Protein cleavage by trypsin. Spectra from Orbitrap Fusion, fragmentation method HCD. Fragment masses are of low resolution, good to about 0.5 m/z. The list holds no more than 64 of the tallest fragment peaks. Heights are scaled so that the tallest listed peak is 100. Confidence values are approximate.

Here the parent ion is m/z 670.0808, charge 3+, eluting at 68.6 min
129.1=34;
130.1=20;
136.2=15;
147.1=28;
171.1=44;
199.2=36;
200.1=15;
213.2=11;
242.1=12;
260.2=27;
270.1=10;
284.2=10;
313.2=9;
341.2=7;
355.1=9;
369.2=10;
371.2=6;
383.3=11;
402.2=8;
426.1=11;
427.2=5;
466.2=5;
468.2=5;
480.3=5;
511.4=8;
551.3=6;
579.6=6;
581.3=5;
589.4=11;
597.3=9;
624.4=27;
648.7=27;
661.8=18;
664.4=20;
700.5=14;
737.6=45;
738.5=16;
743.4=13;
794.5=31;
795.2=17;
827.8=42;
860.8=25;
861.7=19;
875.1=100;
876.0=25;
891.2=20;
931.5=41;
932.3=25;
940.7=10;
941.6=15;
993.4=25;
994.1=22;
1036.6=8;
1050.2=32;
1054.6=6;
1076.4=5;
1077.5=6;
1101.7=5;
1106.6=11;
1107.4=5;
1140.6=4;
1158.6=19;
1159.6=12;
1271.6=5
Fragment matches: 875.1 is b16++; 737.6 is b7+; 827.8 is y15++; 931.5 is b17++; 129.1 is a1+ or y1-H2O+; 147.1 is y1+; 624.4 is b6+; 260.2 is y2+; 664.4 is parent-H2O+++; 1158.6 is y10+; 738.5 is b7+ M+1; 743.4 is y6-NH3+; 1159.6 is y10+ M+1; 242.1 is y2-H2O+; 426.1 is b8++; 369.2 is b7++; 355.1 is b3+; 1036.6 is b10+; 511.4 is b5+; 371.2 is y3-H2O+; 551.3 is y9++; 1271.6 is y11+; 1101.7 is y9+; 1140.6 is y10-H2O+
Call: RVVVGLLLGEVIRTNELK
Chance of being right: 99%
Mods: none; Molecular formula: C90H162N26O25; Monoisotopic mass: 2007.2204 Da; Backbone bonds with an ion: 9 of 17; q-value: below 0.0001; Stretches of unproven order: R1-V3, V4-G5, V11-E16